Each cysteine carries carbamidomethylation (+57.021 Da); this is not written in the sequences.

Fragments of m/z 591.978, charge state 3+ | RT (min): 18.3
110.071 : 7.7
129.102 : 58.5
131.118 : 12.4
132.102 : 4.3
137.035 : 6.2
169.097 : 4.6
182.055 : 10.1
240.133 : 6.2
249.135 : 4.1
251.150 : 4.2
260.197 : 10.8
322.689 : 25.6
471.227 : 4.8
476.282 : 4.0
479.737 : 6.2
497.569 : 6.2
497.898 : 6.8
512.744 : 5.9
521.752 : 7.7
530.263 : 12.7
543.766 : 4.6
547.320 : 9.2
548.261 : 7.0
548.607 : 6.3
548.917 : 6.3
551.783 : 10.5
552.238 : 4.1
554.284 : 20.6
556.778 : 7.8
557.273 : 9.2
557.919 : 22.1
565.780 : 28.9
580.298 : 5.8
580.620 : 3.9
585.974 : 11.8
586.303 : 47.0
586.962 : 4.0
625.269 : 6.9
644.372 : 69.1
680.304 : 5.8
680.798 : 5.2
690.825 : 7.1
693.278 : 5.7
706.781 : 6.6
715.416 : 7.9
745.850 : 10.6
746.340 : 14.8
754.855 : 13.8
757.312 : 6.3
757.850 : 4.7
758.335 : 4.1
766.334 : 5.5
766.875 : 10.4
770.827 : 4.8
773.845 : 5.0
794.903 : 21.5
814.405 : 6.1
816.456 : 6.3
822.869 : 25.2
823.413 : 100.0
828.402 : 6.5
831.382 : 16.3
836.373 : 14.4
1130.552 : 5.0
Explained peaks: {"y1": 132.102, "y4": 476.282, "y5": 547.320, "y6": 644.372, "y6++": 322.689, "y8": 816.456, "y16++": 794.903, "y17++": 823.413, "b10++": 479.737, "b11++": 530.263, "b12": 1130.552, "b12++": 565.780, "y17-H2O++": 814.405, "b2-NH3": 169.097, "b10-NH3++": 471.227, "b11-NH3++": 521.752, "b12-H2O++": 556.778, "prec-H2O+++": 585.974, "prec-NH3+++": 586.303, "internal-APA": 240.133}
Best match: KGGTSREGGQTAPASTRL
Match confidence: strong
Modified residues: none | Backbone bonds with an ion: 8 of 17 | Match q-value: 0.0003 | Taxon: Homo sapiens | Measured neutral mass: 1772.912 Da

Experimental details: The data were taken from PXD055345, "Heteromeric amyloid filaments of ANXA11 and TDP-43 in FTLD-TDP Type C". Species: Homo sapiens. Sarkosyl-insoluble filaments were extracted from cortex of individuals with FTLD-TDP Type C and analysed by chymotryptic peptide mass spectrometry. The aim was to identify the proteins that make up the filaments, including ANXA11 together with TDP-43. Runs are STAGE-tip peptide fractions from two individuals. Experimental condition: material: prefrontal cortex, sarkosyl-insoluble filament extract; clinical group: FTLD-TDP type C; extract: sarkosyl-insoluble, chymotrypsin digest; fraction: 1. Protein digestion was performed with chymotrypsin. Recorded with HCD fragmentation (instrument: Q Exactive Plus).